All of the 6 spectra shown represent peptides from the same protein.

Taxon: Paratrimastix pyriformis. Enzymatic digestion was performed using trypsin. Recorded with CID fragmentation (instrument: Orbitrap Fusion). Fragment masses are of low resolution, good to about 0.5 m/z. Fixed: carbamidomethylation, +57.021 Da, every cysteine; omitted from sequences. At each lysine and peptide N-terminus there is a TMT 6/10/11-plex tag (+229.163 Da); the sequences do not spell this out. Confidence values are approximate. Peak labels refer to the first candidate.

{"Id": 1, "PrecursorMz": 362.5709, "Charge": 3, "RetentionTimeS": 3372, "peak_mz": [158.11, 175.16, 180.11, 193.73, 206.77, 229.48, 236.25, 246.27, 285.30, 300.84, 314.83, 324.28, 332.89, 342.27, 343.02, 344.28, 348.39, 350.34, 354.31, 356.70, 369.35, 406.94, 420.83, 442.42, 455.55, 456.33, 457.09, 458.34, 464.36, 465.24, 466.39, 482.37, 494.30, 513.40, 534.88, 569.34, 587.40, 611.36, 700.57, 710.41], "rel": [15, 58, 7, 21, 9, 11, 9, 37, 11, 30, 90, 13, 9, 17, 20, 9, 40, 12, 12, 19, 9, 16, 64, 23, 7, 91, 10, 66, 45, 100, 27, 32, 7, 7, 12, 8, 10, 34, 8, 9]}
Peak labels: 175.16 is y1 +R, 246.27 is y2 +A, 180.11 is y3(2+) +L, 458.34 is y4 +V, 587.40 is y5 +E, 700.57 is y6 +L, 193.73 is b1(2+) +R, 314.83 is b3(2+) +LE, 420.83 is b5(2+) +VL, 456.33 is b6(2+) +A, 158.11 is y1-NH3, 569.34 is y5-H2O, 482.37 is b2-NH3, 611.36 is b3-NH3, 356.70 is p-H2O(3+)
Candidate: RLEVLAR [confident]

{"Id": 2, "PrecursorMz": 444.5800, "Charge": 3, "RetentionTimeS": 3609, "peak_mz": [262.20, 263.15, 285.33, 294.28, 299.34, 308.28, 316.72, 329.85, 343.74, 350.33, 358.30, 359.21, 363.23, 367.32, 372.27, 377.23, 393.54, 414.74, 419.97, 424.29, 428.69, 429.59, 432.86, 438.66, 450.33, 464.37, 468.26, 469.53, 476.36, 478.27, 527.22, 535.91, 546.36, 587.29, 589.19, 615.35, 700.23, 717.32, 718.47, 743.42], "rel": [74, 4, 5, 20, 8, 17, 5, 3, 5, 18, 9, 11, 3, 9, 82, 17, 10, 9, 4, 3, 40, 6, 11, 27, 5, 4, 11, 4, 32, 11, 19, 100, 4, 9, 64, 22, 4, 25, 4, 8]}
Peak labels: 262.20 is y2 +SR, 377.23 is y3 +D, 476.36 is y4 +V, 717.32 is y6 +QL, 432.86 is y7(2+) +F, 367.32 is b1 +H, 468.26 is b2 +T, 615.35 is b3 +F, 308.28 is b3(2+), 743.42 is b4 +Q, 372.27 is b4(2+), 428.69 is b5(2+) +L, 478.27 is b6(2+) +V, 535.91 is b7(2+) +D, 350.33 is y6-H2O(2+), 450.33 is b2-H2O, 363.23 is b4-H2O(2+), 587.29 is a3, 359.21 is y6(2+) or y3-H2O, 438.66 is p-H2O(3+), 718.47 is y6 isotope
Candidate: HTFQLVDSR [confident]

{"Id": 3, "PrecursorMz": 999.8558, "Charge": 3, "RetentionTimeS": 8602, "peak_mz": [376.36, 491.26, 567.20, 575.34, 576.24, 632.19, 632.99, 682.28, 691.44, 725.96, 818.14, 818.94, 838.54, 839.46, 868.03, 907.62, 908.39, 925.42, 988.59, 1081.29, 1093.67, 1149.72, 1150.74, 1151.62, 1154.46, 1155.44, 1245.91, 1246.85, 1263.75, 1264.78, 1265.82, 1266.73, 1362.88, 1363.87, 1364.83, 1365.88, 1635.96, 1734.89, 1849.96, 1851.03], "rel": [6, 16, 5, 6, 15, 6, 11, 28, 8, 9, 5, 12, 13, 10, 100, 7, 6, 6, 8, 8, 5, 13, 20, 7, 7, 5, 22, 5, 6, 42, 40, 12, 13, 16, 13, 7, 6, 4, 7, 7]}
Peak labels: 376.36 is y1 +K, 491.26 is y2 +D, 691.44 is y4 +TV, 838.54 is y5 +F, 1149.72 is y8 +PDV, 575.34 is y8(2+), 1264.78 is y9 +D, 632.99 is y9(2+), 1363.87 is y10 +V, 1635.96 is y13 +SGQ, 1734.89 is y14 +V, 907.62 is b7, 1093.67 is b9 +GE, 1150.74 is b10 +G, 576.24 is b10(2+), 1263.75 is b11 +L, 1362.88 is b12 +V, 682.28 is b12(2+), 818.14 is b15(2+) +SGQ, 925.42 is b17(2+) +VD, 1154.46 is b21(2+), 1151.62 is b10 isotope, 1265.82 is y9 isotope, 1364.83 is y10 isotope
Candidate: IDASYGAGEGLVSGQVDPDVFTVDK [confident]

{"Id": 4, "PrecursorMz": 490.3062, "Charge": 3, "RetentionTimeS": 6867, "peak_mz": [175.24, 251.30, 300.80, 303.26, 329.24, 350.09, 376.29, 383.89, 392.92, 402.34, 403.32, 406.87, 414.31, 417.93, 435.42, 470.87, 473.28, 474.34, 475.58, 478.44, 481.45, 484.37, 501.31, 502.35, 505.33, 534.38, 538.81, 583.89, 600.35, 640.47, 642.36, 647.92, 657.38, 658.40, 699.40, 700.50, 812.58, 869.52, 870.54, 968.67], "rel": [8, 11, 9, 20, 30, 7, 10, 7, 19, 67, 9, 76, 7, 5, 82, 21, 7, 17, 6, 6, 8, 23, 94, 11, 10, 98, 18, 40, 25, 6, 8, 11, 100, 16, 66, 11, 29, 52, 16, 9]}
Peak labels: 175.24 is y1 +R, 303.26 is y2 +Q, 402.34 is y3 +V, 501.31 is y4 +V, 251.30 is y4(2+), 600.35 is y5 +V, 300.80 is y5(2+), 657.38 is y6 +G, 329.24 is y6(2+), 414.31 is y8(2+) +GI, 642.36 is b4, 699.40 is b5 +G, 812.58 is b6 +I, 406.87 is b6(2+), 869.52 is b7 +G, 435.42 is b7(2+), 968.67 is b8 +V, 534.38 is b9(2+) +V, 583.89 is b10(2+) +V, 647.92 is b11(2+) +Q, 640.47 is y6-NH3, 403.32 is y3 isotope, 502.35 is y4 isotope, 658.40 is y6 isotope, 700.50 is b5 isotope, 870.54 is b7 isotope
Candidate: ILGEGIGVVVQR [confident]

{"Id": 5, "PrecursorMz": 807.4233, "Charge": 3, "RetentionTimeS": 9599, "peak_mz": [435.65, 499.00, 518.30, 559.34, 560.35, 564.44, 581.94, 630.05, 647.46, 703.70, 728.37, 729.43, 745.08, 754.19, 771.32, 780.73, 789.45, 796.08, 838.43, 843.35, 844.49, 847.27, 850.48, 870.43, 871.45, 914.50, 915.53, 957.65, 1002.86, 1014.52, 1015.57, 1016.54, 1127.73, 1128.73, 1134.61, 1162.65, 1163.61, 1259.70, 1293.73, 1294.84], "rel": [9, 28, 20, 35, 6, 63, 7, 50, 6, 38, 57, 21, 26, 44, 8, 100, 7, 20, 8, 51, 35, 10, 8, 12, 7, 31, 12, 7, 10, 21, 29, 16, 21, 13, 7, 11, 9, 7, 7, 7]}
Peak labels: 518.30 is y4, 728.37 is y6 +PL, 843.35 is y7 +D, 914.50 is y8 +A, 1015.57 is y9 +T, 1162.65 is y10 +F, 581.94 is y10(2+), 1293.73 is y11 +M, 647.46 is y11(2+), 559.34 is b3 +MVV, 771.32 is b5 +PD, 870.43 is b6 +V, 957.65 is b7 +S, 1014.52 is b8 +G, 1127.73 is b9 +I, 564.44 is b9(2+), 630.05 is b10(2+) +M, 754.19 is b12(2+) +FT, 789.45 is b13(2+) +A, 847.27 is b14(2+) +D, 1002.86 is b17(2+) +PLT, 745.08 is b12-H2O(2+), 780.73 is b13-H2O(2+), 703.70 is b11(2+) or y12(2+), 560.35 is b3 isotope, 729.43 is y6 isotope, 844.49 is y7 isotope, 871.45 is b6 isotope, 915.53 is y8 isotope, 1016.54 is y9 isotope, 1128.73 is b9 isotope, 1163.61 is y10 isotope, 1294.84 is y11 isotope
Candidate: MVVPDVSGIMFTADPLTQNR [confident]

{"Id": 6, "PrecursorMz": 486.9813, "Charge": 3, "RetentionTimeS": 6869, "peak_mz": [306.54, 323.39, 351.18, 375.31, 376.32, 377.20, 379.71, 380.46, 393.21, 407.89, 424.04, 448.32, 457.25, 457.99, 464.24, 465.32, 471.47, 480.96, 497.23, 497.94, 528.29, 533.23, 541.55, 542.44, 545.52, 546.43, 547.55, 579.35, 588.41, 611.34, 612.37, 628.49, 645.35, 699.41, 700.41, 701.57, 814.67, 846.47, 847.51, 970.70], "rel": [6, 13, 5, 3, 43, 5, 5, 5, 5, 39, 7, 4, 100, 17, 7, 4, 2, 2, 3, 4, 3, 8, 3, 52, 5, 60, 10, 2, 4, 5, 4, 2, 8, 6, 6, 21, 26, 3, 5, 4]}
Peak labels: 376.32 is y1 +K, 546.43 is y3 +GI, 645.35 is y4 +V, 323.39 is y4(2+), 379.71 is y5(2+) +L, 588.41 is b4, 701.57 is b5 +L, 814.67 is b6 +L, 407.89 is b6(2+), 457.25 is b7(2+) +V, 970.70 is b8 +G, 542.44 is b9(2+) +I, 628.49 is y4-NH3, 377.20 is y1 isotope, 547.55 is y3 isotope
Candidate: TADALLVGIK [confident]

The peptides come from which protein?
Phosphoenolpyruvate synthase (PAPYR_1266, A0ABQ8UWG6).